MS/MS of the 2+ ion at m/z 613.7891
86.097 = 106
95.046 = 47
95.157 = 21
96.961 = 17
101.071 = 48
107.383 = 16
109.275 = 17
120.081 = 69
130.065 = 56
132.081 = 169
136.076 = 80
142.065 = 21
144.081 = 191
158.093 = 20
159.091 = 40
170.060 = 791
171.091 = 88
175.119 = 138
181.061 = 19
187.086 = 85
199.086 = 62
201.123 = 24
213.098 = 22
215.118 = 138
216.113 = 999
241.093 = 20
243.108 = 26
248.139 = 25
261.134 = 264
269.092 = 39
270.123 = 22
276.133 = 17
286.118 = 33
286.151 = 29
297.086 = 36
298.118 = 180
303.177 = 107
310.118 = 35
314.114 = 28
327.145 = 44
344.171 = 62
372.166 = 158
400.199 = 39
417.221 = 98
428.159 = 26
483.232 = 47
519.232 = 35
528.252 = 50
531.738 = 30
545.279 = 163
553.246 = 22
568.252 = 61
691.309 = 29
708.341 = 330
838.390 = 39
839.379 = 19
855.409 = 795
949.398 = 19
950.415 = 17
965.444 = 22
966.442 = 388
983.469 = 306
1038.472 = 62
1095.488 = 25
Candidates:
#1 [Carbamidomethyl]-WQFYQNQR - 90%
Formula: C56H75N17O15
Monoisotopic mass: 1225.5629 Da
Precursor mass error: +0.6 ppm
Share of listed intensity explained: 58%
Bond coverage: 7 of 7
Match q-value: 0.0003
Protein: Keratin, type II cuticular Hb5 (KRT85, P78386)
Protein positions: 155-162
Observed mass: 1225.564 Da
Order not fixed by the main ion series: none
Fragment matches:
86.097 = 106 [n/a]
95.046 = 47 [n/a]
95.157 = 21 [n/a]
96.961 = 17 [n/a]
101.071 = 48 [immonium Q]
107.383 = 16 [n/a]
109.275 = 17 [n/a]
120.081 = 69 [immonium F]
130.065 = 56 [n/a]
132.081 = 169 [n/a]
136.076 = 80 [immonium Y]
142.065 = 21 [n/a]
144.081 = 191 [n/a]
158.093 = 20 [y_1-NH3]
159.091 = 40 [immonium W]
170.060 = 791 [n/a]
171.091 = 88 [n/a]
175.119 = 138 [y_1]
181.061 = 19 [n/a]
187.086 = 85 [n/a]
199.086 = 62 [n/a]
201.123 = 24 [n/a]
213.098 = 22 [n/a]
215.118 = 138 [n/a]
216.113 = 999 [a_1]
241.093 = 20 [n/a]
243.108 = 26 [QN internal]
248.139 = 25 [QF-CO internal]
261.134 = 264 [n/a]
269.092 = 39 [n/a]
270.123 = 22 [n/a]
276.133 = 17 [QF internal]
286.118 = 33 [n/a]
286.151 = 29 [y_2-NH3]
297.086 = 36 [n/a]
298.118 = 180 [n/a]
303.177 = 107 [y_2]
310.118 = 35 [n/a]
314.114 = 28 [n/a]
327.145 = 44 [n/a]
344.171 = 62 [a_2]
372.166 = 158 [b_2]
400.199 = 39 [n/a]
417.221 = 98 [y_3]
428.159 = 26 [n/a]
483.232 = 47 [n/a]
519.232 = 35 [b_3]
528.252 = 50 [y_4-NH3]
531.738 = 30 [n/a]
545.279 = 163 [y_4]
553.246 = 22 [n/a]
568.252 = 61 [n/a]
691.309 = 29 [y_5-NH3]
708.341 = 330 [y_5]
838.390 = 39 [y_6-NH3]
839.379 = 19 [n/a]
855.409 = 795 [y_6]
949.398 = 19 [n/a]
950.415 = 17 [n/a]
965.444 = 22 [n/a]
966.442 = 388 [y_7-NH3]
983.469 = 306 [y_7]
1038.472 = 62 [n/a]
1095.488 = 25 [n/a]

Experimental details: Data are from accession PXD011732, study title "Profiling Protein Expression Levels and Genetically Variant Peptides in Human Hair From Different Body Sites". Species: Homo sapiens. The digestion used trypsin. For these measurements the instrument was Q Exactive and fragmentation was done by HCD.